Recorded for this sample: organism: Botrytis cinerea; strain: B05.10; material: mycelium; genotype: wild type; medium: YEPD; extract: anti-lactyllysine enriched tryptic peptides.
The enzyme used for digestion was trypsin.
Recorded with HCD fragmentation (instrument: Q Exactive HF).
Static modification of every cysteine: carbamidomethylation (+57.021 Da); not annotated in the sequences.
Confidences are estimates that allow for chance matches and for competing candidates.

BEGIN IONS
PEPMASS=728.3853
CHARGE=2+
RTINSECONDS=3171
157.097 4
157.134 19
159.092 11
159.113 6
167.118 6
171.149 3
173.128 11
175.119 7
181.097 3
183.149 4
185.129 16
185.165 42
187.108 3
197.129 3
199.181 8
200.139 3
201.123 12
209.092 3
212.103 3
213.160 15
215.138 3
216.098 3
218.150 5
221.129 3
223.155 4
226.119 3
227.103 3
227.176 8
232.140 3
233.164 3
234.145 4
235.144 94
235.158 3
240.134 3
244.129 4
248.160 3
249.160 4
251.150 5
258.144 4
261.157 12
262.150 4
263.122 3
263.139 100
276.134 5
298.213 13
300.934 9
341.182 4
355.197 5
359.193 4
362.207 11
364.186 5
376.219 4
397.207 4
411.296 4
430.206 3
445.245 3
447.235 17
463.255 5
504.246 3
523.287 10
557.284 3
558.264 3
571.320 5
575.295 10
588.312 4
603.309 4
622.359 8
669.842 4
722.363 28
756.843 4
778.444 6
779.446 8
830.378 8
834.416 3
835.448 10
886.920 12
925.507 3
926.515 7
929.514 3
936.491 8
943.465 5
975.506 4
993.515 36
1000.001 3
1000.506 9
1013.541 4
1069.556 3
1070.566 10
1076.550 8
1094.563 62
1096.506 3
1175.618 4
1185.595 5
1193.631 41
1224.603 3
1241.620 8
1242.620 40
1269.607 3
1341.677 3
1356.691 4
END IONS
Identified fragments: 261.157 y2 +NK, 447.235 y3 +W, 575.295 y4 +Q, 722.363 y5 +F, 835.448 y6 +I, 936.491 y7 +T, 993.515 y8 +G, 1094.563 y9 +T, 1193.631 y10 +V, 1356.691 y11 +Y, 263.139 b2 +VY, 362.207 b3 +V, 463.255 b4 +T, 244.129 y2-17, 430.206 y3-17, 557.284 y4-18, 558.264 y4-17, 975.506 y8-18, 1076.550 y9-18, 1175.618 y10-18, 588.312 y10-18^2+, 669.842 y11-18^2+, 445.245 b4-18, 603.309 b6-18, 235.144 a2, 173.128 VT-28 internal, 197.129 TI-18 internal, 201.123 VT internal, 215.138 TI internal, 240.134 VTG-18 internal, 258.144 VTG internal, 276.134 FQ internal, 359.193 VTGT internal, 364.186 YVT internal, 159.092 imm. W
Assignment: VYVTGTIFQWNK
ID confidence: firm
Other possibilities: nothing close
Calculated mass: 1454.7558 Da; Precursor mass error: +0.2 ppm; Matched intensity: 56%; Bonds covered: 10 of 11; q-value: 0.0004; Neutral mass: 1454.756 Da; Order not fixed by the main ion series: N11-K12